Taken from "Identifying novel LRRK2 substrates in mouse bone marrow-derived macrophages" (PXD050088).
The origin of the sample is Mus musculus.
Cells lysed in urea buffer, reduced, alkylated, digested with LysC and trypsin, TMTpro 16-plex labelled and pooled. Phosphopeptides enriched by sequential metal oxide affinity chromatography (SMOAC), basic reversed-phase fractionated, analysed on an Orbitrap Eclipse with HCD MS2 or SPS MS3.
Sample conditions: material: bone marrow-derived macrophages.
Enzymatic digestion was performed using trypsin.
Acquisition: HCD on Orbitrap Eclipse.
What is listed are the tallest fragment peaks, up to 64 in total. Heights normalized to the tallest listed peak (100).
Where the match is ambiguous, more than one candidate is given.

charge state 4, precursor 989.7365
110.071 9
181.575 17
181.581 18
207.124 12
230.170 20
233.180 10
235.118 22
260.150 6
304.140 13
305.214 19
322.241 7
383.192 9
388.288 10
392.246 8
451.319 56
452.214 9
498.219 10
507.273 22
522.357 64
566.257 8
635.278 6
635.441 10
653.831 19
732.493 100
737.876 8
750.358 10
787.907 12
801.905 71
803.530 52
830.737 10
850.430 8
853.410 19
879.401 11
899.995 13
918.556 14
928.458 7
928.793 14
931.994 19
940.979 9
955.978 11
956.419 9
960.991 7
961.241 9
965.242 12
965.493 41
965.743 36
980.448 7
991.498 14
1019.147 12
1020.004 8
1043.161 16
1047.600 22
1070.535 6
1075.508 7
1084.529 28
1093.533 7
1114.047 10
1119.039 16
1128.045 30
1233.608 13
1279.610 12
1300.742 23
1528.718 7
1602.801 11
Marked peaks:
451.319: y1+
522.357: y2+
635.441: y3+
732.493: y4+
803.530: y5+
918.556: y6+
1047.600: y7+
1300.742: y10+
392.246: b1+
507.273: b2+
750.358: b4+
879.401: b5+
980.448: b6+
1093.533: b7+
653.831: b9++
737.876: b11++
1602.801: b12+
801.905: b12++
850.430: b13++
955.978: b15++
991.498: b16++
1020.004: b17++
1084.529: b18++
1128.045: b19++
1119.039: b19-H2O++
1279.610: b22-H3PO4++
965.242: p-H3PO4++++
207.124: internal PH-CO
235.118: internal PH
383.192: internal PGVE
498.219: internal PGVED
566.257: internal PPNAGE
110.071: Imm-H
305.214: tag ion
965.493: p-H3PO4++++ M+1
965.743: p-H3PO4++++ M+2
Best hit: [TMTpro]-SDNEETLGRPAQPPNAGESPHS[Phospho]PGVEDAPIAK[TMTpro] - 0.60; alternatively [TMTpro]-SDNEETLGRPAQPPNAGES[Phospho]PHSPGVEDAPIAK[TMTpro] - 0.35
Positional isomers that this scan does not fully resolve.
Taxon: Mus musculus